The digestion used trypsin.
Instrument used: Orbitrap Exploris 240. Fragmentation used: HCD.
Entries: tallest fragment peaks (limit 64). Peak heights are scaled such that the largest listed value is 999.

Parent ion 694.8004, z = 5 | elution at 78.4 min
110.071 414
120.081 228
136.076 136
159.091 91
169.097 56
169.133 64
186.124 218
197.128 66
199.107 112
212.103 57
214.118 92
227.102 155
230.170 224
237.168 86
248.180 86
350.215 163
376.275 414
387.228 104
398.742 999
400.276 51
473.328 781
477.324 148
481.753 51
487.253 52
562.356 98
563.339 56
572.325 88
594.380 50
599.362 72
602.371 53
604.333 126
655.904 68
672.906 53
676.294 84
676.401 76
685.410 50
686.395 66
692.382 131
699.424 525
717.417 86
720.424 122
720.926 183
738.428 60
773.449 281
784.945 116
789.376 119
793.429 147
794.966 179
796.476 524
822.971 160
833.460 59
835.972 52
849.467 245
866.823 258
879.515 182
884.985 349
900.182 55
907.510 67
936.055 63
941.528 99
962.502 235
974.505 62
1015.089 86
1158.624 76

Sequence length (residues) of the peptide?
Residue count: 23.

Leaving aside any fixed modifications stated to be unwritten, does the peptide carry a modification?
Yes, specifically a TMT 6/10/11-plex tag on the N-terminus, a TMT 6/10/11-plex tag on K17 and a TMT 6/10/11-plex tag on K23.

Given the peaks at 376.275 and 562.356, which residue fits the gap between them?
The residue mass of tryptophan (W) is 186.079, which matches the gap of 186.081.

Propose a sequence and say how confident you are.
- (+229.16)-TLQILRENLEEEAIIMK(+229.16)DVPNWK(+229.16), high

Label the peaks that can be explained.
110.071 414 none
120.081 228 none
136.076 136 none
159.091 91 imm. W
169.097 56 none
169.133 64 none
186.124 218 none
197.128 66 none
199.107 112 none
212.103 57 none
214.118 92 none
227.102 155 none
230.170 224 cleaved tag
237.168 86 none
248.180 86 none
350.215 163 none
376.275 414 y1
387.228 104 y4^2
398.742 999 none
400.276 51 none
473.328 781 none
477.324 148 none
481.753 51 none
487.253 52 none
562.356 98 y2
563.339 56 none
572.325 88 none
594.380 50 none
599.362 72 b8^2
602.371 53 none
604.333 126 int. MK(+229.16)D
655.904 68 b9^2
672.906 53 y7^2
676.294 84 none
676.401 76 y3
685.410 50 none
686.395 66 none
692.382 131 none
699.424 525 none
717.417 86 int. IMK(+229.16)D
720.424 122 b10^2
720.926 183 b10^2 M+1
738.428 60 y8^2
773.449 281 y4
784.945 116 b11^2
789.376 119 none
793.429 147 none
794.966 179 y9^2
796.476 524 none
822.971 160 none
833.460 59 none
835.972 52 none
849.467 245 b12^2
866.823 258 b18^3
879.515 182 none
884.985 349 b13^2
900.182 55 none
907.510 67 none
936.055 63 none
941.528 99 b14^2
962.502 235 none
974.505 62 none
1015.089 86 none
1158.624 76 none